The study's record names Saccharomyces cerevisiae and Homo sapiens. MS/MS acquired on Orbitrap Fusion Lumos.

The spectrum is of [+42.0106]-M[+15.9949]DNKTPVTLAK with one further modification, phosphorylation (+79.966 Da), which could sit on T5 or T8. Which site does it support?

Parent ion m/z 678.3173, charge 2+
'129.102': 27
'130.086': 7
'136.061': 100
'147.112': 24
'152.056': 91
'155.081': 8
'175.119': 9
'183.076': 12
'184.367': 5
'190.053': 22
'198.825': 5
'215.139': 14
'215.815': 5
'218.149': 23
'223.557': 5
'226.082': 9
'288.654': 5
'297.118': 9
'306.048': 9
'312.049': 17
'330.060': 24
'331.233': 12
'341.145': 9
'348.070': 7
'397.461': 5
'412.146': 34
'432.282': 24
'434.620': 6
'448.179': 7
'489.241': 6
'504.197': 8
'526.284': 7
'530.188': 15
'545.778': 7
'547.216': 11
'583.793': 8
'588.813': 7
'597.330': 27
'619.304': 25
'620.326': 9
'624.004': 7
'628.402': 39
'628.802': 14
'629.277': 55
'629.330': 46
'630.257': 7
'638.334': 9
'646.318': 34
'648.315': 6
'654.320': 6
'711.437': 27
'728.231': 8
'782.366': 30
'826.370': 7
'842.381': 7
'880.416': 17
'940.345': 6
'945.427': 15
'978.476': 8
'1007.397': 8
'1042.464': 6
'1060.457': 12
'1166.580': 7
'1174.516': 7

Modified at T5: [+42.0106]-M[+15.9949]DNKT[+79.9663]PVTLAK. The ion evidence from y4 at 432.282, y6 at 628.402 and b5 at 728.231 matches a modified T5 and not a modification on T8.

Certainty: confident
Explained peaks: y1 = 147.112, y2 = 218.149, y3 = 331.233, y4 = 432.282, y6 = 628.402, y9++ = 526.284, y10 = 1166.580, y10++ = 583.793, b1 = 190.053, b4 = 547.216, b5 = 728.231, y1-H2O = 129.102, y1-NH3 = 130.086, y7-H3PO4 = 711.437, b4-NH3 = 530.188, b5-H3PO4 = 630.257, b7-H3PO4 = 826.370, b8-H2O = 1007.397, b8-H2O++ = 504.197, precursor-H3PO4++ = 629.330, precursor-CH4SO++ = 646.318